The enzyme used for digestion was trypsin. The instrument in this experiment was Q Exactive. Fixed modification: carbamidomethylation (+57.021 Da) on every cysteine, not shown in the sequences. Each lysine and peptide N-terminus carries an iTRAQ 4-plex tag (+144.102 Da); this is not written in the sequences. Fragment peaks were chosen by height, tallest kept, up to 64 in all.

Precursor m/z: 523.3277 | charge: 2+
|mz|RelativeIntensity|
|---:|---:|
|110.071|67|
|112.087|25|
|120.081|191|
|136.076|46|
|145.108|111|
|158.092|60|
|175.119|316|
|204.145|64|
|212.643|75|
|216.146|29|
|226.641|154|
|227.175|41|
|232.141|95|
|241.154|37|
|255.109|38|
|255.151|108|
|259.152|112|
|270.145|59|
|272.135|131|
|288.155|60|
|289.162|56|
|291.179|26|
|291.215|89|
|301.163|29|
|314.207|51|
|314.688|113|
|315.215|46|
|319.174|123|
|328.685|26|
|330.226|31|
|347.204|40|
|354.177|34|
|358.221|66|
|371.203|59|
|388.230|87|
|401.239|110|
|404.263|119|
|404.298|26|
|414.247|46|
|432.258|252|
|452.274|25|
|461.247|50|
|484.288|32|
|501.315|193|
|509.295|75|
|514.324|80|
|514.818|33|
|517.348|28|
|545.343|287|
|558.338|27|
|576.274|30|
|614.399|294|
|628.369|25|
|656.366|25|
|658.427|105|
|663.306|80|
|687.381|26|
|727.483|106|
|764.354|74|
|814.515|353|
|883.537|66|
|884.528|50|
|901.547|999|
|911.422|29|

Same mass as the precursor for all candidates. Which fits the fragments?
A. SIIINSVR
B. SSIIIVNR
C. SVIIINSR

The answer is B. Matched b and y ions per candidate: 3 for A, 12 for B and 4 for C.

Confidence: 99%
Explained peaks: 175.12 (y1) | 289.16 (y2) | 388.23 (y3) | 501.32 (y4) | 614.40 (y5) | 727.48 (y6) | 814.52 (y7) | 232.14 (b1) | 319.17 (b2) | 432.26 (b3) | 545.34 (b4) | 658.43 (b5) | 158.09 (y1-NH3) | 272.14 (y2-NH3) | 371.20 (y3-NH3) | 484.29 (y4-NH3) | 301.16 (b2-H2O) | 414.25 (b3-H2O) | 204.15 (a1) | 291.18 (a2) | 404.26 (a3) | 517.35 (a4) | 514.32 (precursor-H2O++) | 514.82 (precursor-NH3++) | 227.18 (int(II)) | 314.21 (int(SII)) | 112.09 (immonium R-NH3) | 145.11 (intact tag)